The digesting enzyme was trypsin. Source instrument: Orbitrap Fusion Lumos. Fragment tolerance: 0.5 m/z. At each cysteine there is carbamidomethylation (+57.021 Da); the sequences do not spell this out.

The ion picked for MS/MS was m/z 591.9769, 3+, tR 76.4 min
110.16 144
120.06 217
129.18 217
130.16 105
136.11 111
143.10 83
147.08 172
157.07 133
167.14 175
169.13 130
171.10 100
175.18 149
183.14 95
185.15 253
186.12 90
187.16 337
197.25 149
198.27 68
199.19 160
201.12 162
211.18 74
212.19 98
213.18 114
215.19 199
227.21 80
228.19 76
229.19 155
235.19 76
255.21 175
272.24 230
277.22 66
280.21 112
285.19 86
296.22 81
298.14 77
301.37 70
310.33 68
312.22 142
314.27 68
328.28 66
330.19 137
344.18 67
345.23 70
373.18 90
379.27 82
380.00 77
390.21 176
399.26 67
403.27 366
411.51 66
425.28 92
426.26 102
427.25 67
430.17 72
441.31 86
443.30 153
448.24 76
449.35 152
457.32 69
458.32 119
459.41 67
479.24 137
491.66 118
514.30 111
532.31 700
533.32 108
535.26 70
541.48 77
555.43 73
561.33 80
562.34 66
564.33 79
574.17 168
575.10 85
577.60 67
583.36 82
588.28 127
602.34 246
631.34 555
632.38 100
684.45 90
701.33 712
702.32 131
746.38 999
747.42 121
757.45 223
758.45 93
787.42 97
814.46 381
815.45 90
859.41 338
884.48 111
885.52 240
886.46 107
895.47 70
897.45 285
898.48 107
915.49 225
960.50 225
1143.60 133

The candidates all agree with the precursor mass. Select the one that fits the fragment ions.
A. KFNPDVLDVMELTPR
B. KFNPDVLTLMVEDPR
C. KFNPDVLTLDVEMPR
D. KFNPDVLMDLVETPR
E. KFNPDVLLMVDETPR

KFNPDVLTLDVEMPR, choice C. Per candidate, the matched b and y ions number 13 for A, 16 for B, 20 for C, 11 for D and 11 for E.

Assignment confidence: confident
What each peak is:
y6: 746.38
b6: 701.33
y4: 532.31
y5: 631.34
b7: 814.46
y3: 403.27
y7: 859.41
b8-H2O: 897.45
b5: 602.34
y2: 272.24
b8: 915.49
y8: 960.50
Imm-F: 120.06
b3: 390.21
y2-NH3: 255.21
y1: 175.18
b10: 1143.60
b6 isotope: 702.32
y6 isotope: 747.42
b8^2+: 458.32
y4-H2O: 514.30
y4 isotope: 533.32
b8-H2O isotope: 898.48
y5 isotope: 632.38
b3-NH3: 373.18
b7 isotope: 815.45
y7^2+: 430.17